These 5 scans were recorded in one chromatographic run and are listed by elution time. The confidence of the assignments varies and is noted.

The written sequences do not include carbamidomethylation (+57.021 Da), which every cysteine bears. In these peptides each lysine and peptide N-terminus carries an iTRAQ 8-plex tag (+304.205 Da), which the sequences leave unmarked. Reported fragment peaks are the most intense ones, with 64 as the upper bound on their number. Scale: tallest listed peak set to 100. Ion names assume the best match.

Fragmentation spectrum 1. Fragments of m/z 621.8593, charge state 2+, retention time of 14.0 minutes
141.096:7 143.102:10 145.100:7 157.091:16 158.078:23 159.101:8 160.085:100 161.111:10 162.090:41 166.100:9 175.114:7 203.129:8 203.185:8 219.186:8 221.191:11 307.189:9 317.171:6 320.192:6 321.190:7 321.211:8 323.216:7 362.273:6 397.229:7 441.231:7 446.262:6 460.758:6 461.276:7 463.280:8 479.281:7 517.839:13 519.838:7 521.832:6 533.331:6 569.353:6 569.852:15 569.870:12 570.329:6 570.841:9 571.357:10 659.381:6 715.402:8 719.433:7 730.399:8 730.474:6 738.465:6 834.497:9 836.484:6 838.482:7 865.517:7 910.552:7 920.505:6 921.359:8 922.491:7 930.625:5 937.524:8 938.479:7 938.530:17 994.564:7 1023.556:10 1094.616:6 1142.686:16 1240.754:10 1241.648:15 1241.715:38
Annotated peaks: none
Peptide: unassigned

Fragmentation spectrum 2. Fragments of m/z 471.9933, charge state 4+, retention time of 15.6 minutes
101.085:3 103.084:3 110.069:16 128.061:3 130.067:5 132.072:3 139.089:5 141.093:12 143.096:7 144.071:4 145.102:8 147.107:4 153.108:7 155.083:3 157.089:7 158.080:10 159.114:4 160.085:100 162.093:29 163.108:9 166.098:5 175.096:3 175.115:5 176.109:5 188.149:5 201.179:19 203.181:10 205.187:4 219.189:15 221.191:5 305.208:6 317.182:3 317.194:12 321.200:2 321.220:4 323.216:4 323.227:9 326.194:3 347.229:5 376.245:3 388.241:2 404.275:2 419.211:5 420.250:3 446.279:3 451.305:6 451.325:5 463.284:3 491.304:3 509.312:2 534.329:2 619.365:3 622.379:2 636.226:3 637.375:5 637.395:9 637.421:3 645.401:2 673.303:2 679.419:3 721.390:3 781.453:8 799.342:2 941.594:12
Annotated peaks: none
Peptide: no confident match

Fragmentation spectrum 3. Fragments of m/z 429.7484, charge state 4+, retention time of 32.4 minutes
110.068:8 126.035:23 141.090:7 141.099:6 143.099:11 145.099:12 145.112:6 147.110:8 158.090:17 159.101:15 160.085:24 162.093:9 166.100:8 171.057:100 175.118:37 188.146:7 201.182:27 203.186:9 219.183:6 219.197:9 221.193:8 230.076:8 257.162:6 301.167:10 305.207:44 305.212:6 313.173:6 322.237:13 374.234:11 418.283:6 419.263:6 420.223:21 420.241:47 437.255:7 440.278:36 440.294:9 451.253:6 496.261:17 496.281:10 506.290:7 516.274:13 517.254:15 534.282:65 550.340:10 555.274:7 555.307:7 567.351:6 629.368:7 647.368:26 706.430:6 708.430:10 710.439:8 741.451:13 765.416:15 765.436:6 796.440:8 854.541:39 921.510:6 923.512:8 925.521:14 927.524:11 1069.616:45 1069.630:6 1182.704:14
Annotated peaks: none
Peptide: unknown

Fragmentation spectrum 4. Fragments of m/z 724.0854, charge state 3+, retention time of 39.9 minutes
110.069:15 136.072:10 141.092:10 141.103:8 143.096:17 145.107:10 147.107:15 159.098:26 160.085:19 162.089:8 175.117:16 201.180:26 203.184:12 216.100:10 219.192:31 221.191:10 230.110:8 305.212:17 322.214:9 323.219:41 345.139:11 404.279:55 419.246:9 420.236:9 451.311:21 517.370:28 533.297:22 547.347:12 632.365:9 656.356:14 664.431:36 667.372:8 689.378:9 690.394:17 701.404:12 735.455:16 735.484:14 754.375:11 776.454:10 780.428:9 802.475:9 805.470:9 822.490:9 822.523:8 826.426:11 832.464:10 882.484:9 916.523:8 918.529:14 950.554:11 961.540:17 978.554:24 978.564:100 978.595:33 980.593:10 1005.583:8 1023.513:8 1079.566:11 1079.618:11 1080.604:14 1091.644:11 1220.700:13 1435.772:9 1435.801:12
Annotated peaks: none
Peptide: none found

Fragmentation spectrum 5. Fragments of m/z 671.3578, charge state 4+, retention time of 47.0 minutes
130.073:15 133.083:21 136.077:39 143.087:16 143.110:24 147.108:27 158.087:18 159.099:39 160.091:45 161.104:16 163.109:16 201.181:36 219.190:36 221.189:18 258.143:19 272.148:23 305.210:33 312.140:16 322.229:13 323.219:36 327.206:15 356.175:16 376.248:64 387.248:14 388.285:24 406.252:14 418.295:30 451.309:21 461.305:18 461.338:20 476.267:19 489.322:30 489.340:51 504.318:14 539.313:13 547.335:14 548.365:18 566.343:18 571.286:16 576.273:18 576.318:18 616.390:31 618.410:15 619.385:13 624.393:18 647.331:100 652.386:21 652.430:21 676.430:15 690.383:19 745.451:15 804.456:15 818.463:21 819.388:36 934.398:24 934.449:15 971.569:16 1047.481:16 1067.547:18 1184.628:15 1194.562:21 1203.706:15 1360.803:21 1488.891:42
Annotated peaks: none
Peptide: no confident match

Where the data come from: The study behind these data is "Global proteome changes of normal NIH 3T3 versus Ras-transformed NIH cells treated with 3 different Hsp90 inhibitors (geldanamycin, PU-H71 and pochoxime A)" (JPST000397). The analysed material came from Mus musculus. Sample conditions: material: cultured fibroblast cells; time: 24 h treatment; medium: DMEM with 10% fetal bovine serum; mixed in run: normal NIH-3T3 and Ras-transformed NIH-3T3 cells treated with vehicle (DMSO), geldanamycin, PU-H71 or pochoxime A. Digested with trypsin. Note that the instrument was TripleTOF 5600.